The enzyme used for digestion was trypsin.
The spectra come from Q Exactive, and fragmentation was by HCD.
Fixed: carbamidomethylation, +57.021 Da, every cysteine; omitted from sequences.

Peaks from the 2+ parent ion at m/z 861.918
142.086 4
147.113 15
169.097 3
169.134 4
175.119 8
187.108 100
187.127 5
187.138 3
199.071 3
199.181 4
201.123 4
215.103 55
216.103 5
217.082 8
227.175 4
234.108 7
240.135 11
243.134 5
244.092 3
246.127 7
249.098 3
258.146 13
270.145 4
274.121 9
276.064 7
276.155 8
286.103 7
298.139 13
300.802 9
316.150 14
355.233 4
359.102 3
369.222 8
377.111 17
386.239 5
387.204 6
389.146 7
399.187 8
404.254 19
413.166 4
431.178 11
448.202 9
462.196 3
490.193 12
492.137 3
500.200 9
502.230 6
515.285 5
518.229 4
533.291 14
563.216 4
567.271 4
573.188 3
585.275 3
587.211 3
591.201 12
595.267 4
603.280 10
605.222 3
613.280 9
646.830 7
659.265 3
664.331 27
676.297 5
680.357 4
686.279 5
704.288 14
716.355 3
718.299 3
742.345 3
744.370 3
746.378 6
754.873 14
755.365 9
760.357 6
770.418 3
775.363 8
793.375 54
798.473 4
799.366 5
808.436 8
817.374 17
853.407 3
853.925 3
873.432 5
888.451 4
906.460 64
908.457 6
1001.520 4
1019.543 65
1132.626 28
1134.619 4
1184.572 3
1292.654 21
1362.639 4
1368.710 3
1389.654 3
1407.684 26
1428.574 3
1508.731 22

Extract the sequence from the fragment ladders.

The precursor ion at m/z 861.918 carries charge 2+, so its neutral mass is 1721.821 Da.

y ions, from the C-terminus, starting at water plus a proton (19.018):
y1 147.113: +128.095 = K
y2 276.155: +129.042 = E
y3 404.254: +128.099 = K
y4 533.291: +129.037 = E
y5 664.331: +131.040 = M
y6 793.375: +129.044 = E
y7 906.460: +113.085 = L/I
y8 1019.543: +113.083 = L/I
y9 1132.626: +113.083 = L/I
y10 1292.654: +160.028 = C(+57.02)
y11 1407.684: +115.030 = D
y12 1508.731: +101.047 = T
From the final y ion to the full peptide (MH+): 214.10 = a gap consistent with D + V

b series, read from the N-terminus, starting from a proton (1.007):
b2 215.103: +214.096 = a gap consistent with D + V
b3 316.150: +101.047 = T
b4 431.178: +115.028 = D
b5 591.201: +160.023 = C(+57.02)
b6 704.288: +113.087 = L/I
b7 817.374: +113.086 = L/I

The steps fix <214.096>TDCLLLEMEKEK, where a mass stands for residues that they leave open. Mass does not tell L from I, so L stands for either.

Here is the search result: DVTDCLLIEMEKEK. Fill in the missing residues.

- DV: calculated 214.095, observed 214.096
Whole peptide: calculated 1721.822 Da, measured 1721.821.

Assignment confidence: very high
Annotation: {"y1": 147.11, "a2": 187.11, "int TD-H2O": 199.07, "int LL-CO": 199.18, "int VT": 201.12, "b2": 215.10, "int TD": 217.08, "int LL": 227.18, "int IE": 243.13, "int CL-CO": 246.13, "y2-H2O": 258.15, "int CL": 274.12, "int DC": 276.06, "y2": 276.16, "b3-H2O": 298.14, "b3": 316.15, "int TDC-H2O": 359.10, "int TDC": 377.11, "y3-H2O": 386.24, "int CLL": 387.20, "int DCL": 389.15, "y3": 404.25, "b4-H2O": 413.17, "b4": 431.18, "int TDCL": 490.19, "int DCLL": 502.23, "y4-H2O": 515.29, "int EMEK": 518.23, "y4": 533.29, "a5": 563.22, "b5": 591.20, "y10²⁺": 646.83, "y5": 664.33, "a6": 676.30, "b6-H2O": 686.28, "b6": 704.29, "y12²⁺": 754.87, "y6-H2O": 775.36, "y6": 793.38, "b7-H2O": 799.37, "b7": 817.37, "prec-NH3²⁺": 853.41, "y7-H2O": 888.45, "y7": 906.46, "y8-H2O": 1001.52, "y8": 1019.54, "y9": 1132.63, "y10": 1292.65, "y11": 1407.68, "y12": 1508.73}